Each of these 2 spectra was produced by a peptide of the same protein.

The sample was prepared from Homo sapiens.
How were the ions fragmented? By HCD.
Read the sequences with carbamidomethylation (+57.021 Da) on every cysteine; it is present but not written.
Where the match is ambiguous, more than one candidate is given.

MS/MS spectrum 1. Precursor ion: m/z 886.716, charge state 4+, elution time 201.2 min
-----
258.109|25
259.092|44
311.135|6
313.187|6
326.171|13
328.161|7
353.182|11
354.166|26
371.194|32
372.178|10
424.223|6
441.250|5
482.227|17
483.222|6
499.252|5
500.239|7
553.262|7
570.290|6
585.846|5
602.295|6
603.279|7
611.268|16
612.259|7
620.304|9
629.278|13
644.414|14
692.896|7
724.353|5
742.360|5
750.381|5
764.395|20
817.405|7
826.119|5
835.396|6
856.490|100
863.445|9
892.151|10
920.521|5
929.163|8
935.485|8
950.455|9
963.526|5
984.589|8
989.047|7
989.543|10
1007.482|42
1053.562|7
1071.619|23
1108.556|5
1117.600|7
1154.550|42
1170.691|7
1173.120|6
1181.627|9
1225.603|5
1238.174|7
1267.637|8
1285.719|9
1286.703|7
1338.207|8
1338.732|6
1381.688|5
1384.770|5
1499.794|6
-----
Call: EEIQELQAQIQEQHVQIDVDVSKPDLTAALR
Estimated probability: 99%
Labelled peaks:
internal QE: 258.109
b2: 259.092
internal LQA: 313.187
internal PDL: 326.171
internal QAQ: 328.161
internal EIQ-H2O: 353.182
b3-H2O: 354.166
internal EIQ: 371.194
b3: 372.178
internal LQAQ: 441.250
b4-H2O: 482.227
internal QELQ: 499.252
b4: 500.239
y11^2+: 585.846
b5-H2O: 611.268
b5-NH3: 612.259
b5: 629.278
y6: 644.414
y13^2+: 692.896
b6-H2O: 724.353
b6: 742.360
y8: 856.490
y24^3+: 892.151
y17^2+: 920.521
y9: 984.589
y18^2+: 989.047
y18^2+ iso1: 989.543
y10: 1071.619
y20^2+: 1117.600
y11: 1170.691
y21-NH3^2+: 1173.120
y21^2+: 1181.627
y22^2+: 1238.174
y12: 1285.719
y13: 1384.770
y14: 1499.794

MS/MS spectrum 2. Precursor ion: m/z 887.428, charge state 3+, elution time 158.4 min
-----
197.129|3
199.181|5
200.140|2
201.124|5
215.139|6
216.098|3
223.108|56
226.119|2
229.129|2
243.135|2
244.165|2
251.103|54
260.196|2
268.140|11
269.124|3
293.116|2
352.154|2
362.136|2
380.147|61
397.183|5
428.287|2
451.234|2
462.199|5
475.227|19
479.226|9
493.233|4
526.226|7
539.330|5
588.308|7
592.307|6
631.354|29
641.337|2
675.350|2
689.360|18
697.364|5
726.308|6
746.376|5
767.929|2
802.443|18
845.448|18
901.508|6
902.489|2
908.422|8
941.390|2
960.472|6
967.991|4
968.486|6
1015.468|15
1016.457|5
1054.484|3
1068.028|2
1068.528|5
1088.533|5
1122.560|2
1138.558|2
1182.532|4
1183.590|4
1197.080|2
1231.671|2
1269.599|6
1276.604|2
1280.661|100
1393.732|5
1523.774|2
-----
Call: [Gln->pyro-Glu]-QREEAENTLQSFRQDVDNASLAR
Estimated probability: 99%
Labelled peaks:
y2-NH3: 229.129
b2: 268.140
b3: 397.183
b8-H2O^2+: 462.199
b4: 526.226
y6: 631.354
b6: 726.308
y7: 746.376
y8: 845.448
b15^2+: 908.422
b8: 941.390
y9: 960.472
y17^2+: 967.991
y17^2+ iso1: 968.486
b17^2+: 1015.468
b9: 1054.484
y19^2+: 1068.028
y19^2+ iso1: 1068.528
y10: 1088.533
b10: 1182.532
y21^2+: 1197.080

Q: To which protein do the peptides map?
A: Vimentin (VIM, P08670).

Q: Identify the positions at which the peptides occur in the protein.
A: QREEAENTLQSFRQDVDNASLAR (195-217), EEIQELQAQIQEQHVQIDVDVSKPDLTAALR (240-270).

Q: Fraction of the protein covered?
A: 12%, that is 54 of 466 residues.